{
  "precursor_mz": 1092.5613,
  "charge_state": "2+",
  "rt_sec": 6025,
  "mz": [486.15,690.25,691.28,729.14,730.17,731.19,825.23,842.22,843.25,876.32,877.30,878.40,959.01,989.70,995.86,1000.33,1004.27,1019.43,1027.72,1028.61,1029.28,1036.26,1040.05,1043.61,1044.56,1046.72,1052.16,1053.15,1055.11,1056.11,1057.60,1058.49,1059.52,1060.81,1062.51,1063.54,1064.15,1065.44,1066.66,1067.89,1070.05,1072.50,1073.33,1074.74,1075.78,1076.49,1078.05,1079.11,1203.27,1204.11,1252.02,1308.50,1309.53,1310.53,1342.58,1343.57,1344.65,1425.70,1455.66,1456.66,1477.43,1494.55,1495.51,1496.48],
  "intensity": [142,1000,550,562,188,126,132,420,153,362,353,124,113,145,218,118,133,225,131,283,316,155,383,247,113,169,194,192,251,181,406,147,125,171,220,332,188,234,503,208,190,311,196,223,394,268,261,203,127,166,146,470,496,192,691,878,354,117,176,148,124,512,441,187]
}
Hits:
#1 [Acetyl]-SVQENELPQQLWPWIFK [99%]
Mods: acetylation on the N-terminus | Calculated monoisotopic mass: 2183.1051 Da | Precursor mass error: +1.3 ppm | Explained intensity: 34% | Backbone bonds with an ion: 5 of 16
Identified fragments:
| m/z | ion |
|---|---|
| 690.25 | y_5+ |
| 876.32 | y_6+ |
| 1342.58 | y_10+ |
| 1455.66 | y_11+ |
| 486.15 | b_4+ |
| 729.14 | b_6+ |
| 842.22 | b_7+ |
| 1308.50 | b_11+ |
| 1494.55 | b_12+ |
| 825.23 | b_7-NH3+ |
| 691.28 | y_5+ 13C |
| 730.17 | b_6+ 13C |
| 843.25 | b_7+ 13C |
| 1456.66 | y_11+ 13C |
| 1495.51 | b_12+ 13C |

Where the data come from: Proteolytic enzyme: trypsin. Fragmented by CID. The fragment scans are low resolution (about ±0.5 m/z).